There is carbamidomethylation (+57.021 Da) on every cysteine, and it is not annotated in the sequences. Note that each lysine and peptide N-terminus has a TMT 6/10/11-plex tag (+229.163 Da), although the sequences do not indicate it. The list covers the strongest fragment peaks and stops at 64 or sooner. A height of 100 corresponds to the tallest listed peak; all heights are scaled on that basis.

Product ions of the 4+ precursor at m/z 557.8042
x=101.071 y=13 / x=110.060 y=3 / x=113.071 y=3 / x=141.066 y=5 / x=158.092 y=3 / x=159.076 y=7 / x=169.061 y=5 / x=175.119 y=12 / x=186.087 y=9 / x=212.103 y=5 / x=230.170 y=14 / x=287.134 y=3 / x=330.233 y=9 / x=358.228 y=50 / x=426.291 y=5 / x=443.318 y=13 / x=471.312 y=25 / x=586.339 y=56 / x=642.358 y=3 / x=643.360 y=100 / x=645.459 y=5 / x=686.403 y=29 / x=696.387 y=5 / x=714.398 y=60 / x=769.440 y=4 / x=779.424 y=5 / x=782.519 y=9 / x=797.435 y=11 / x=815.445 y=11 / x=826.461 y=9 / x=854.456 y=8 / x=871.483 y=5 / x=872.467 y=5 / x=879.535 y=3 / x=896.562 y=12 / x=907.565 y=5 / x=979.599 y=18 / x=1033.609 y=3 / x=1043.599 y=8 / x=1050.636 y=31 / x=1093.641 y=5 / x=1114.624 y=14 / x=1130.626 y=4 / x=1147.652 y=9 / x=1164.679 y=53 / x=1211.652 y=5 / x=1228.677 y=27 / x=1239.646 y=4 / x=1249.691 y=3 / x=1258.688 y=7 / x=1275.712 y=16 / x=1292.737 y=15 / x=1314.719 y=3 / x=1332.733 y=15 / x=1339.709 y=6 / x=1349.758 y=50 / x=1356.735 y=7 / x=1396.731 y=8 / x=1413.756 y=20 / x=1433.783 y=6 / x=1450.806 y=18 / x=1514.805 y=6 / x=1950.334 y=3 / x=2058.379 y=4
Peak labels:
m/z 101.071: Q immonium
m/z 141.066: int TG-H2O
m/z 158.092: y1-NH3
m/z 159.076: int TG
m/z 175.119: y1
m/z 186.087: int GQ
m/z 230.170: intact tag
m/z 287.134: int TGQ
m/z 330.233: a1
m/z 358.228: b1
m/z 443.318: a2
m/z 471.312: b2
m/z 586.339: b3
m/z 643.360: b4
m/z 645.459: y3
m/z 686.403: a5
m/z 696.387: b5-H2O
m/z 714.398: b5
m/z 782.519: y4
m/z 797.435: b6-H2O
m/z 815.445: b6
m/z 854.456: b7-H2O
m/z 872.467: b7
m/z 879.535: y5-NH3
m/z 896.562: y5
m/z 979.599: y6-CH4SO
m/z 1043.599: y6
m/z 1050.636: y7-CH4SO
m/z 1114.624: y7
m/z 1164.679: y8-CH4SO
m/z 1211.652: y8-NH3
m/z 1228.677: y8
m/z 1292.737: y9-CH4SO
m/z 1339.709: y9-NH3
m/z 1349.758: y10-CH4SO
m/z 1356.735: y9
m/z 1396.731: y10-NH3
m/z 1413.756: y10
m/z 1450.806: y11-CH4SO
m/z 1514.805: y11
Possible identities:
* QIDGATGQNAM(+15.99)NHIKR, confident, 99%
PTMs: oxidation on M11 | Formula: C87[13C]8H160N28[15N]2O29S | Precursor error: -0.9 ppm | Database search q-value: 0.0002 | Observed mass: 2227.188 Da

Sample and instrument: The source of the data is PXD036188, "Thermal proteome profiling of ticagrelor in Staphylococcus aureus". Sample species: Staphylococcus aureus. Recorded for this sample: tmt mix: ticagrelor doses and temperatures (2D thermal proteome profiling). Digested with trypsin. Instrument of acquisition: Q Exactive.